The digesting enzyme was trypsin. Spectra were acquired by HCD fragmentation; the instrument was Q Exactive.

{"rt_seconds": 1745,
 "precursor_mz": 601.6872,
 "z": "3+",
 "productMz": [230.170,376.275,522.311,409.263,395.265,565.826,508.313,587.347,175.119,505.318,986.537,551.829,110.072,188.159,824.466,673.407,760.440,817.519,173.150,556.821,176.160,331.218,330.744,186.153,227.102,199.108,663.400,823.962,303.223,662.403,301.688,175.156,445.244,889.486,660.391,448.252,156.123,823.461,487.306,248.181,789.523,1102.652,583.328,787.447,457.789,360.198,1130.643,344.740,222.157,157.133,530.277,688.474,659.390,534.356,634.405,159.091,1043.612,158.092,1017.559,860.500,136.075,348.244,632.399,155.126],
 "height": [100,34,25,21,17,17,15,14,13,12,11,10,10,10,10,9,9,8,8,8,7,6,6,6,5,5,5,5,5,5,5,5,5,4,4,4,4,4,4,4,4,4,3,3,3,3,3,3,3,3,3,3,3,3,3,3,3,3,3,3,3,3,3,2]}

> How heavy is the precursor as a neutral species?
1802.040 Da, where the mass equals 3 times (m/z − 1.00728).

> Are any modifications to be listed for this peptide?
Yes. Modification(s): a TMT 6/10/11-plex tag on the N-terminus, a TMT 6/10/11-plex tag on K2 and a TMT 6/10/11-plex tag on K10.

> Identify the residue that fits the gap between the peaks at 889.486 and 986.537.
A difference of 97.051 is observed; it matches proline (P), residue mass 97.053.

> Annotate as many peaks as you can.
376.28 = y1 +K(+229.16) | 505.32 = y2 +E | 301.69 = y3++ +P | 673.41 = y4 +A | 760.44 = y5 +S | 889.49 = y6 +E | 445.24 = y6++ | 986.54 = y7 +P | 331.22 = b1 +(+229.16)-T | 688.47 = b2 +K(+229.16) | 344.74 = b2++ | 817.52 = b3 +E | 409.26 = b3++ | 457.79 = b4++ +P | 1043.61 = b5 +E | 522.31 = b5++ | 1130.64 = b6 +S | 565.83 = b6++ | 487.31 = y2-H2O | 556.82 = b6-H2O++ | 303.22 = a1 | 789.52 = a3 | 1102.65 = a6 | 230.17 = cleaved tag

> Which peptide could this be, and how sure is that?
{"(+229.16)-TK(+229.16)EPESAPEK(+229.16)": "99%"}

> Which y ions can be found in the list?
y1, y2, y3, y4, y5, y6 and y7.

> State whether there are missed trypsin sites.
The peptide has 1, after K2.

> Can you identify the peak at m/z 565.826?
m/z 565.826 is identified as b6++, representing the first 6 residues (TKEPES), charge 2+.

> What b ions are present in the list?
b1, b2, b3, b4, b5 and b6.